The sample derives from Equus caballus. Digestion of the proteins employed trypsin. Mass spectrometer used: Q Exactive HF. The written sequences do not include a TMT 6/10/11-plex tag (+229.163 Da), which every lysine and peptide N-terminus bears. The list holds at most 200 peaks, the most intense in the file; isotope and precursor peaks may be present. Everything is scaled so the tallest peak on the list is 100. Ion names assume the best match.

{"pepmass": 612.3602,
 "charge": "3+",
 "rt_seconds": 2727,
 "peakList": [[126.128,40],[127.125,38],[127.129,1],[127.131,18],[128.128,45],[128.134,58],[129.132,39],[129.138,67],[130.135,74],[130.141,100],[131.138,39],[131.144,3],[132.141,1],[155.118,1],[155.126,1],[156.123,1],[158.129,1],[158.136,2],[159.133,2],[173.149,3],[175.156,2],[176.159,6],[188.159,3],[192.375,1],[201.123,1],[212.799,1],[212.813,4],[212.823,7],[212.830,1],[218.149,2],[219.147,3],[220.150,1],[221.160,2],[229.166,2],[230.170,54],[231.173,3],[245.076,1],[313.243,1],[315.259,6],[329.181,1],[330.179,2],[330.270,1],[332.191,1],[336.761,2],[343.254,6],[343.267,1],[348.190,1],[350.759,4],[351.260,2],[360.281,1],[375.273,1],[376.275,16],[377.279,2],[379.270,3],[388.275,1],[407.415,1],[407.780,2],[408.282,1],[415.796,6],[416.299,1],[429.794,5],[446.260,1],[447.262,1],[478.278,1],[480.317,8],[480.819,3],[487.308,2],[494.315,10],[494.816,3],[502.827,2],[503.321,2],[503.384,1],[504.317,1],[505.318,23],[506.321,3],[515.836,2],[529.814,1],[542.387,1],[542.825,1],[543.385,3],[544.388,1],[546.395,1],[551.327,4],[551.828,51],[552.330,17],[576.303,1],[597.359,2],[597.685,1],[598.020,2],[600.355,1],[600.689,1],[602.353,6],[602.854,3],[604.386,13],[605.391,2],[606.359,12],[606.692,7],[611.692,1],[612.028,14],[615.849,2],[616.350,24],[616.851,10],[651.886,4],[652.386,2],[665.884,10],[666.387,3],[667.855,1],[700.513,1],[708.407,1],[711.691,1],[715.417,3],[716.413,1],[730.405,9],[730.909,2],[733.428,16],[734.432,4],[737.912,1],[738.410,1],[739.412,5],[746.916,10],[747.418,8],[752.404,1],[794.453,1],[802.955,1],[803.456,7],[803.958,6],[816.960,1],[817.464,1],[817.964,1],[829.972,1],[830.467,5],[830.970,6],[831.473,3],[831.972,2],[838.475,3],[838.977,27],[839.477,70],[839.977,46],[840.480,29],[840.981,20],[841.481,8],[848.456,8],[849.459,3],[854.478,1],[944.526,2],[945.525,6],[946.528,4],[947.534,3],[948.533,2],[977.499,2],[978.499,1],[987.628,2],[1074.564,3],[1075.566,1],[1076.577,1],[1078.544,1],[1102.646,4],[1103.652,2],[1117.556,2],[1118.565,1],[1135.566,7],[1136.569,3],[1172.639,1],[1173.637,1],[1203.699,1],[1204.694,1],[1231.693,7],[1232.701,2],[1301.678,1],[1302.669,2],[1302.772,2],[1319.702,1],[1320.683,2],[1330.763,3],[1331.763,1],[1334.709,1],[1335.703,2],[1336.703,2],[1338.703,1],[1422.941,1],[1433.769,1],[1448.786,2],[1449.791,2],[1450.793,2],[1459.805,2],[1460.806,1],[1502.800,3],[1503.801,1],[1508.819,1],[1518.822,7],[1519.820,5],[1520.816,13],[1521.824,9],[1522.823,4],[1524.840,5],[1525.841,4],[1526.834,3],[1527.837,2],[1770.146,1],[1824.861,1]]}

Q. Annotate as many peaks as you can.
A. y1 376.275, y2 505.318, y3 604.386, y4 733.428, y5 848.456, y6 977.499, y7 1078.544, y8 1135.566, y9(2+) 746.916, b1 343.254, b2 700.513, b2(2+) 350.759, b3(2+) 379.270, b4(2+) 429.794, b5 987.628, b5(2+) 494.315, b6 1102.646, b6(2+) 551.828, b7 1231.693, b7(2+) 616.350, b8 1330.763, b8(2+) 665.884, b9 1459.805, b9(2+) 730.405, y2-H2O 487.308, y4-H2O 715.417, y8-H2O 1117.556, y9-H2O(2+) 737.912, y9-NH3(2+) 738.410, b6-H2O(2+) 542.825, a1 315.259, a7 1203.699, a8 1302.772, prec-H2O(3+) 606.359, int ED 245.076, whole tag 230.170, tag reporter 126.128, tag reporter 127.125, tag reporter 127.129, tag reporter 127.131, tag reporter 128.128, tag reporter 128.134, tag reporter 129.132, tag reporter 129.138, tag reporter 130.135, tag reporter 130.141, tag reporter 131.138, tag reporter 131.144, tag reporter 13C 132.141, whole tag 13C 231.173, b2(2+) 13C 351.260, y1 13C 377.279, b5(2+) 13C 494.816, y2 13C 506.321, b6(2+) 13C 552.330, y3 13C 605.391, prec-H2O(3+) 13C 606.692, b7(2+) 13C 616.851, b8(2+) 13C 666.387, b9(2+) 13C 730.909, y4 13C 734.432, y9(2+) 13C 747.418, y5 13C 849.459, y6 13C 978.499, b6 13C 1103.652, y8-H2O 13C 1118.565, y8 13C 1136.569, a7 13C 1204.694, b7 13C 1232.701, b8 13C 1331.763, b9 13C 1460.806

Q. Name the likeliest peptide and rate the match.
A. LKGTEDEVEK
Confidence: firm, 99%

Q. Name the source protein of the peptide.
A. Tropomyosin 2 (TPM2, A0A3Q2H546), residues 75 to 84.

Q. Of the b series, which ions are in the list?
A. b1, b2, b3, b4, b5, b6, b7, b8 and b9.